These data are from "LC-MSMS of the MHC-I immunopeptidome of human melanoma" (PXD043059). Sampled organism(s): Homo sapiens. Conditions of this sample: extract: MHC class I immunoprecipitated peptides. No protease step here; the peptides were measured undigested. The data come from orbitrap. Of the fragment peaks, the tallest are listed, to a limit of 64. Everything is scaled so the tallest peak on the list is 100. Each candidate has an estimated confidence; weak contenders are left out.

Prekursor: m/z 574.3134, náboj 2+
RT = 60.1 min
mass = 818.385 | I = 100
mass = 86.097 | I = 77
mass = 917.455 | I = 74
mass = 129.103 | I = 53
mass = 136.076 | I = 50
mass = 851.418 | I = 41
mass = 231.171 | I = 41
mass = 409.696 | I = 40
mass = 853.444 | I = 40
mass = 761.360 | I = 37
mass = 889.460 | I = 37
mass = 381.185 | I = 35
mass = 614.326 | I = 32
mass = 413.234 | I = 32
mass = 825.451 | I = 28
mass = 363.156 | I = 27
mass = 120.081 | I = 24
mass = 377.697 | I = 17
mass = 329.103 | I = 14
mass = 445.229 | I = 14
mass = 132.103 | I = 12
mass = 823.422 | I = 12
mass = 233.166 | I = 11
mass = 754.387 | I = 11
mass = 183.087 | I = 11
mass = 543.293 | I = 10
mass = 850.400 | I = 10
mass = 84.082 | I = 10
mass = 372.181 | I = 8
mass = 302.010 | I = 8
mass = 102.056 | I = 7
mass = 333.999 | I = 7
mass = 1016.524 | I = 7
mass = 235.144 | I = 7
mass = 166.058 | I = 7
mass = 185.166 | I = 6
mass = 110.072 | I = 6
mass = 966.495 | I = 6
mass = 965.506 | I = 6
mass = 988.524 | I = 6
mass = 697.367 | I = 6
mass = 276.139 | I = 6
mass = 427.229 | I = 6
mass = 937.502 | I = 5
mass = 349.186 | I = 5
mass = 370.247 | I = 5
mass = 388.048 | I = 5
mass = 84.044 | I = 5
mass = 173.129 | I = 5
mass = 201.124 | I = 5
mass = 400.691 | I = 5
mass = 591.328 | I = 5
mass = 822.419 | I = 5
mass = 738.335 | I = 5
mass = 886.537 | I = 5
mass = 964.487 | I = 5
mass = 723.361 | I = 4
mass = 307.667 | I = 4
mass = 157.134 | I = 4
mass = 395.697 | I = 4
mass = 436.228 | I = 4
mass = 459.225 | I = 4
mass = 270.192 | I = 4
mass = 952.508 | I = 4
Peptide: RLSGEAM[+15.9949]GVVL [0.99]
Mods: oxidation on M7
Share of listed intensity explained: 52%
Protein: Low-density lipoprotein receptor-related protein 5 (LRP5, O75197)
Neutral mass: 1146.612 Da
Residues the ladder does not order: R1-L2, S3-E5
Fragment annotation:
mass = 818.385 | I = 100 | ann = b8
mass = 86.097 | I = 77 | ann = Imm-L/I
mass = 917.455 | I = 74 | ann = b9
mass = 129.103 | I = 53 | ann = ?
mass = 136.076 | I = 50 | ann = ?
mass = 851.418 | I = 41 | ann = ?
mass = 231.171 | I = 41 | ann = y2
mass = 409.696 | I = 40 | ann = b8 2+
mass = 853.444 | I = 40 | ann = ?
mass = 761.360 | I = 37 | ann = b7
mass = 889.460 | I = 37 | ann = a9
mass = 381.185 | I = 35 | ann = b7 2+
mass = 614.326 | I = 32 | ann = b6
mass = 413.234 | I = 32 | ann = ?
mass = 825.451 | I = 28 | ann = ?
mass = 363.156 | I = 27 | ann = ?
mass = 120.081 | I = 24 | ann = ?
mass = 377.697 | I = 17 | ann = ?
mass = 329.103 | I = 14 | ann = ?
mass = 445.229 | I = 14 | ann = ?
mass = 132.103 | I = 12 | ann = y1
mass = 823.422 | I = 12 | ann = ?
mass = 233.166 | I = 11 | ann = ?
mass = 754.387 | I = 11 | ann = b8-CH4SO
mass = 183.087 | I = 11 | ann = ?
mass = 543.293 | I = 10 | ann = b5
mass = 850.400 | I = 10 | ann = ?
mass = 84.082 | I = 10 | ann = ?
mass = 372.181 | I = 8 | ann = b7-H2O 2+
mass = 302.010 | I = 8 | ann = ?
mass = 102.056 | I = 7 | ann = Imm-E
mass = 333.999 | I = 7 | ann = ?
mass = 1016.524 | I = 7 | ann = b10
mass = 235.144 | I = 7 | ann = ?
mass = 166.058 | I = 7 | ann = ?
mass = 185.166 | I = 6 | ann = ?
mass = 110.072 | I = 6 | ann = ?
mass = 966.495 | I = 6 | ann = ?
mass = 965.506 | I = 6 | ann = ?
mass = 988.524 | I = 6 | ann = a10
mass = 697.367 | I = 6 | ann = b7-CH4SO
mass = 276.139 | I = 6 | ann = ?
mass = 427.229 | I = 6 | ann = ?
mass = 937.502 | I = 5 | ann = ?
mass = 349.186 | I = 5 | ann = ?
mass = 370.247 | I = 5 | ann = ?
mass = 388.048 | I = 5 | ann = ?
mass = 84.044 | I = 5 | ann = Imm-E-H2O
mass = 173.129 | I = 5 | ann = int(LS-CO)
mass = 201.124 | I = 5 | ann = int(LS)
mass = 400.691 | I = 5 | ann = b8-H2O 2+
mass = 591.328 | I = 5 | ann = ?
mass = 822.419 | I = 5 | ann = ?
mass = 738.335 | I = 5 | ann = ?
mass = 886.537 | I = 5 | ann = ?
mass = 964.487 | I = 5 | ann = ?
mass = 723.361 | I = 4 | ann = ?
mass = 307.667 | I = 4 | ann = b6 2+
mass = 157.134 | I = 4 | ann = ?
mass = 395.697 | I = 4 | ann = ?
mass = 436.228 | I = 4 | ann = ?
mass = 459.225 | I = 4 | ann = b9 2+
mass = 270.192 | I = 4 | ann = b2
mass = 952.508 | I = 4 | ann = ?